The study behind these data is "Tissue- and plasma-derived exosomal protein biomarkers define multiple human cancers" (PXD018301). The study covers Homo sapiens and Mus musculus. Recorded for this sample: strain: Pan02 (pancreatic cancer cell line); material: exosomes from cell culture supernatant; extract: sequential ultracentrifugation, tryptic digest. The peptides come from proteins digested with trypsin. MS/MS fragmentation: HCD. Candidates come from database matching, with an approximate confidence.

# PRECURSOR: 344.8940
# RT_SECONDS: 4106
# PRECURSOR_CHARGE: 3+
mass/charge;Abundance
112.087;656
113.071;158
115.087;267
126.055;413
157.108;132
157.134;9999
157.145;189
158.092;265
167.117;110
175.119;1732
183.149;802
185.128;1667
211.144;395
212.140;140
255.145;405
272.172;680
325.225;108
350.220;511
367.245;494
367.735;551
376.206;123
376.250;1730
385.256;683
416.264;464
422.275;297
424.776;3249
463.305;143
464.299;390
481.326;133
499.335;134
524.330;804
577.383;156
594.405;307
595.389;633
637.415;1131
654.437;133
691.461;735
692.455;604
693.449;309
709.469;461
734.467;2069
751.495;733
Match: ALPPLRLPR
ID confidence: almost certain
Also possible: n/a
Mods: none | Molecular formula: C48H85N15O10 | Precursor error: -0.2 ppm | Intensity explained: 84% | Backbone bonds with an ion: 6 of 8 | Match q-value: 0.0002 | Taxon: Homo sapiens
Interpreted peaks: 112.09 is Imm-R-NH3, 157.11 is y1-H2O, 157.13 is a2, 158.09 is y1-NH3, 167.12 is b2-H2O, 175.12 is y1, 183.15 is int(LP-CO), 185.13 is b2, 211.14 is int(LP), 255.15 is y2-NH3, 272.17 is y2, 367.25 is y3-H2O, 367.74 is y6-NH3^2, 376.25 is y6^2, 385.26 is y3, 416.26 is y7-NH3^2, 424.78 is y7^2, 464.30 is int(PPLR), 524.33 is y4-NH3, 577.38 is int(PPLRL), 637.42 is y5-NH3, 654.44 is y5, 734.47 is y6-NH3, 751.50 is y6